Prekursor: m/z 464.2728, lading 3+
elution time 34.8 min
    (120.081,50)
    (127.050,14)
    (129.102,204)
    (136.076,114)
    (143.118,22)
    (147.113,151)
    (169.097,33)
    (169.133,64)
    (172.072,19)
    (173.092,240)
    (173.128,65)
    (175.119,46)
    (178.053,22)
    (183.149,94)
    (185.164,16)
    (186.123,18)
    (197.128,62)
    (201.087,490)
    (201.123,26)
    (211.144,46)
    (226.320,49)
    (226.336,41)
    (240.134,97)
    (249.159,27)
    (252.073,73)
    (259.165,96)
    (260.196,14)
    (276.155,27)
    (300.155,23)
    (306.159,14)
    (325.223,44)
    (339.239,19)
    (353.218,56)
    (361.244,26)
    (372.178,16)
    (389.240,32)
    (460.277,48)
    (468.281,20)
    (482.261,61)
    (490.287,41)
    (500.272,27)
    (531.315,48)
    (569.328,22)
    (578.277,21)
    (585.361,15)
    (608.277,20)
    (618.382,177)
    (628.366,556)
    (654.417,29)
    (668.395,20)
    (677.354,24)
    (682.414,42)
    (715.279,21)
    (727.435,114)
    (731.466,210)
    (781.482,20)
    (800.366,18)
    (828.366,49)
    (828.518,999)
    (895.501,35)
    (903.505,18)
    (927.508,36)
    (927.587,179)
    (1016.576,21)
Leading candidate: KFVLTEREGALK (90%)
Mods: none | Molecular formula: C63H107N17O18 | Calculated monoisotopic mass: 1389.7980 Da | Bond coverage: 4 of 11 | Order not shown by the fragments: K1-V3, T5-A10
Peak annotations:
ion	m/z
imm. F	120.08
y1-H2O	129.10
y1	147.11
y2	260.20
y5-NH3	500.27
y8	903.51
y9	1016.58
Further peaks fit a co-eluting peptide: AEVPAALEK (2+), giving b2 201.09, y2 276.16, b3 300.16, y3 389.24, y4 460.28, y5 531.32, y6 628.37, y7 727.44

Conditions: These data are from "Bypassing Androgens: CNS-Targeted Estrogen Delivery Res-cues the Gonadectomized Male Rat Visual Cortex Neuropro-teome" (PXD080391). Sampled organism(s): Rattus norvegicus. The sample: strain: Brown Norway; material: visual cortex; treatment: orchiectomy. The digest was prepared with trypsin. Acquired on Orbitrap Exploris 480.